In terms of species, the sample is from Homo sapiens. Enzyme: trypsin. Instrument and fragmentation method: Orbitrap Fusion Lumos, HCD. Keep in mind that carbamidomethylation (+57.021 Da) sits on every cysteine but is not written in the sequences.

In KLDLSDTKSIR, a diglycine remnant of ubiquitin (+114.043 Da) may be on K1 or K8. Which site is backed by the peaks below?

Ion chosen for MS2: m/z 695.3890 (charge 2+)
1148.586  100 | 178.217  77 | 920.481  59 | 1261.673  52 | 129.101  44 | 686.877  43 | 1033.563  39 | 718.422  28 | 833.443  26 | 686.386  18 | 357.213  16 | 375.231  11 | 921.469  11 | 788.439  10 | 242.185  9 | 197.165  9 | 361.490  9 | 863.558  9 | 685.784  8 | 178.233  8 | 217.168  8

The modification lies on K8, hence KLDLSDTK[+114.0429]SIR. y(7) at 920.481, y(9) at 1148.586 and y(10) at 1261.673: consistent with K8, not with K1.

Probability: 0.99
Annotation:
b(2) 242.19
b(3) 357.21
y(3) 375.23
parent-H2O++ 686.39
parent-NH3++ 686.88
y(5) 718.42
y(6) 833.44
y(7) 920.48
y(8) 1033.56
y(9) 1148.59
y(10) 1261.67